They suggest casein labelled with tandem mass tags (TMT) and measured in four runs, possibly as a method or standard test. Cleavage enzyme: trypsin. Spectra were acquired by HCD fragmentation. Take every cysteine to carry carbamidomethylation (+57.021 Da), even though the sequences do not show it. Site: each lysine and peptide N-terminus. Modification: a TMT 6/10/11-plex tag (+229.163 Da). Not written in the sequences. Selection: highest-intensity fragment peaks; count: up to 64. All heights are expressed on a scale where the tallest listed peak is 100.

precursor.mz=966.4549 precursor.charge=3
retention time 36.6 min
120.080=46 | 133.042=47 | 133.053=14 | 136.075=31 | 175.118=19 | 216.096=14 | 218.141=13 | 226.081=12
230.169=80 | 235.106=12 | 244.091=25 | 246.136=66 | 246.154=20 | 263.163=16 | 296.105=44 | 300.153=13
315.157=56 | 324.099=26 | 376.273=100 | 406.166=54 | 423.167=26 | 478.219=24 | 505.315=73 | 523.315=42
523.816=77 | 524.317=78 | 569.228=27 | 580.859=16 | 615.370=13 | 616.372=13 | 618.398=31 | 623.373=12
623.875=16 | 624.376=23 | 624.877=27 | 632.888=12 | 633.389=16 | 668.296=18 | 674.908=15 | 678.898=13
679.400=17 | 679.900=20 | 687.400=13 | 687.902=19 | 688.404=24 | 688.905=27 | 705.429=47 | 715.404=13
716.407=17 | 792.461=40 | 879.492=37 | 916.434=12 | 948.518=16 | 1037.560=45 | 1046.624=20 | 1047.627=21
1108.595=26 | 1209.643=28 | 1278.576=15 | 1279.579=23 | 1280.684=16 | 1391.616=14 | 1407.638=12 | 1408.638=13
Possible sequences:
1) CYVALDFENEM(ox)ATAASSSSLEK: good, 90%
Modifications: oxidation on M11 | Chemical formula: C118[13C]8H199N27[15N]2O44S2 | Monoisotopic mass: 2896.3876 Da | Neutral mass: 2896.343 Da | Residues whose order the peaks leave open: C1-M11, A15-S16
Annotation: y1 = 376.273; y2 = 505.315; y3 = 618.398; y4 = 705.429; y5 = 792.461; y6 = 879.492; y8 = 1037.560; y9 = 1108.595; y10 = 1209.643; y11 = 1280.684; y4-NH3 = 688.404; y7-H2O = 948.518; int(ALD) = 300.153; imm. F = 120.080; imm. C(cam) = 133.042; imm. Y = 136.075; intact tag = 230.169